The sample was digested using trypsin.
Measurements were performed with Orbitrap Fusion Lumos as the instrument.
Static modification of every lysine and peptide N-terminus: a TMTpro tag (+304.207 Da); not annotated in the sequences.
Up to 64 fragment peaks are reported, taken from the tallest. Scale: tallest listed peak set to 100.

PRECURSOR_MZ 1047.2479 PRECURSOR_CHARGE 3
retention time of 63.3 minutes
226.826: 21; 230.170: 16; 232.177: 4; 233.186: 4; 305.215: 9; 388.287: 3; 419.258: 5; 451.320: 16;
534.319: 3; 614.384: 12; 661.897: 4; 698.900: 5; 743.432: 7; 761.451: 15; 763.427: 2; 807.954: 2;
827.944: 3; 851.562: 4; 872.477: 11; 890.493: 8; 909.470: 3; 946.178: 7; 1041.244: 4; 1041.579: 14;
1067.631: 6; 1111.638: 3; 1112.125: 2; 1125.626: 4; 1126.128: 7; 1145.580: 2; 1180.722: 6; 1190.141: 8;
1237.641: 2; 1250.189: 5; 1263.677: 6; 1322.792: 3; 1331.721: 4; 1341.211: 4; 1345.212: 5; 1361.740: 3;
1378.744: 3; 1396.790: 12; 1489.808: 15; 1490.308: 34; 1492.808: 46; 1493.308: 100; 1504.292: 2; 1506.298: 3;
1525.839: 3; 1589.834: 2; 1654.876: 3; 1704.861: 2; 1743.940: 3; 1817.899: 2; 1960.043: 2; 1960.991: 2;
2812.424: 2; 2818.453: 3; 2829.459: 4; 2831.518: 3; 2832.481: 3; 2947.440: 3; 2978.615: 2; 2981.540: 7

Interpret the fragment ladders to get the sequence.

The 3+ precursor ion, m/z 1047.2479, has neutral mass 3138.722 Da.

y ladder from the C-terminus, baseline water + proton = 19.018:
y1 451.320: +432.302 = K(+304.21)
y2 614.384: +163.064 = Y
y3 761.451: +147.067 = F
y4 890.493: +129.042 = E
y5 1322.792: +432.299 = K(+304.21)
y ion 1743.940: +421.148 = a gap, not read here
Gap from the last y ion to MH+: 1395.79 = a gap, not read here

b ions: N-terminus first, starting mass one proton (1.007):
b1 419.258: +418.251 = N with the terminal +304.21
b2 851.562: +432.304 = K(+304.21)
b4 1067.631: +216.069 = a gap that could be D + T, or E + S
b5 1180.722: +113.091 = L/I
b7 1396.790: +216.068 = a gap that could be D + T, or E + S
b8 1525.839: +129.049 = E
b9 1654.876: +129.037 = E

Joining the ladders at b 1654.876 and y 1322.792: 163.07 = Y

These steps get as far as NK[216.069]L[216.068]EEYKEFYK, leaving the gaps open. Read L as L or I.

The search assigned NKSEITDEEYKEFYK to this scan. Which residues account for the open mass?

216.069: SE, 216.075 by calculation
216.068: TD, 216.075 by calculation
The whole peptide comes to 3138.723 Da, against 3138.722 measured.

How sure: 99%
Interpreted peaks:
  305.215 cleaved tag
  419.258 b1+
  451.320 y1+
  534.319 b4++
  614.384 y2+
  661.897 y5++
  698.900 b7++
  743.432 y6++
  761.451 y3+
  763.427 b8++
  807.954 y7++
  827.944 b9++
  851.562 b2+
  872.477 y8++
  890.493 y4+
  909.470 b10++
  1041.244 prec-H2O+++
  1041.579 prec-NH3+++
  1067.631 b4+
  1125.626 b11++
  1126.128 b11++ iso1
  1180.722 b5+
  1190.141 b12++
  1263.677 b13++
  1322.792 y5+
  1345.212 b14++
  1396.790 b7+
  1525.839 b8+
  1654.876 b9+
  1743.940 y8+